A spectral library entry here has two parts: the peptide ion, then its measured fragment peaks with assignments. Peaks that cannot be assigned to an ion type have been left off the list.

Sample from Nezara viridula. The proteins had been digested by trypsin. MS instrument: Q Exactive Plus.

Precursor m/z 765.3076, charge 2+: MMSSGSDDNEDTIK
> 129.102:5 (y1-H2O)
> 130.086:5 (y1-NH3)
> 147.076:3 (SS-CO internal)
> 147.113:14 (y1)
> 157.060:2 (SS-H2O internal)
> 175.071:8 (SS internal)
> 191.084:2 (MS-CO internal)
> 219.079:7 (MS internal)
> 235.093:85 (a2)
> 260.196:6 (y2)
> 263.088:43 (b2)
> 332.109:5 (b3-H2O)
> 350.120:15 (b3)
> 361.243:10 (y3)
> 419.142:5 (b4-H2O)
> 476.268:12 (y4)
> 538.226:2 (y10-H2O 2+)
> 581.744:5 (y11-H2O 2+)
> 590.748:3 (y11 2+)
> 605.312:3 (y5)
> 625.262:6 (y12-H2O 2+)
> 634.265:3 (y12 2+)
> 699.782:2 (y13 2+)
> 719.358:18 (y6)
> 756.803:2 (parent-NH3 2+)
> 834.393:15 (y7)
> 907.282:3 (b9-H2O)
> 949.410:18 (y8)
> 1036.444:23 (y9)
> 1093.461:36 (y10)
> 1162.476:2 (y11-H2O)
> 1180.493:35 (y11)
> 1249.515:11 (y12-H2O)
> 1250.497:5 (y12-NH3)
> 1267.527:100 (y12)
> 1398.554:12 (y13)
How sure: firm

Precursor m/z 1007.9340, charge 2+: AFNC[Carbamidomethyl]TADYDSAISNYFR
> 175.119:19 (y1)
> 191.117:24 (a2)
> 219.114:17 (b2)
> 322.186:15 (y2)
> 333.155:20 (b3)
> 387.187:33 (DSAI internal)
> 478.230:41 (ISNY internal)
> 485.248:15 (y3)
> 493.184:12 (b4)
> 599.291:16 (y4)
> 686.324:100 (y5)
> 799.410:33 (y6)
> 870.445:28 (y7)
> 957.478:62 (y8)
> 1072.505:60 (y9)
> 1235.569:64 (y10)
> 1350.594:75 (y11)
> 1421.629:72 (y12)
> 1522.684:50 (y13)
> 1682.709:15 (y14)
How sure: firm

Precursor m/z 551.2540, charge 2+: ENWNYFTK
> 84.045:45 (Imm-E-H2O)
> 84.081:32 (Imm-K-NH3)
> 87.056:7 (Imm-N)
> 102.055:26 (a1)
> 120.081:29 (Imm-F)
> 129.102:51 (y1-H2O)
> 130.086:31 (y1-NH3)
> 136.076:38 (Imm-Y)
> 147.113:72 (y1)
> 159.092:100 (Imm-W)
> 216.097:8 (a2)
> 226.082:36 (b2-H2O)
> 227.066:6 (b2-NH3)
> 230.149:12 (y2-H2O)
> 244.093:18 (b2)
> 248.160:56 (y2)
> 249.123:3 (FT internal)
> 250.117:7 (NY-CO internal)
> 273.133:8 (NW-CO internal)
> 278.113:7 (NY internal)
> 301.129:14 (NW internal)
> 395.228:42 (y3)
> 412.165:7 (b3-H2O)
> 421.197:14 (y6-NH3 2+)
> 425.181:3 (NYF internal)
> 429.709:3 (y6 2+)
> 526.209:8 (b4-H2O)
> 558.293:40 (y4)
> 655.307:12 (y5-NH3)
> 672.335:41 (y5)
> 689.262:5 (b5-H2O)
> 841.381:5 (y6-NH3)
> 858.413:40 (y6)
How sure: firm

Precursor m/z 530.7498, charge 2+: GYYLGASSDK
> 84.081:10 (Imm-K-NH3)
> 86.097:19 (Imm-L/I)
> 88.040:4 (Imm-D)
> 101.108:1 (Imm-K)
> 129.102:17 (y1-H2O)
> 130.086:8 (y1-NH3)
> 136.076:100 (Imm-Y)
> 147.113:14 (y1)
> 193.097:48 (a2)
> 221.092:16 (b2)
> 249.159:14 (YL-CO internal)
> 262.141:4 (y2)
> 277.154:3 (YL internal)
> 334.177:1 (YLG internal)
> 349.170:6 (y3)
> 384.156:16 (b3)
> 436.203:8 (y4)
> 507.242:5 (y5)
> 546.254:2 (y6-H2O)
> 564.262:64 (y6)
> 659.338:1 (y7-H2O)
> 677.347:30 (y7)
> 840.408:24 (y8)
How sure: firm

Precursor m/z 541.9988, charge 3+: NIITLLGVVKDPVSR
> 175.119:5 (y1)
> 200.139:100 (a2)
> 215.139:5 (IT internal)
> 228.133:33 (b2)
> 310.212:10 (IIT-H2O internal)
> 328.223:8 (IIT internal)
> 458.273:59 (y4)
> 478.774:25 (y9 2+)
> 535.321:11 (y10 2+)
> 573.292:7 (y5)
> 591.863:6 (y11 2+)
> 642.385:35 (y12 2+)
> 698.928:60 (y13 2+)
> 701.389:18 (y6)
> 800.457:24 (y7)
> 956.546:31 (y9)
How sure: firm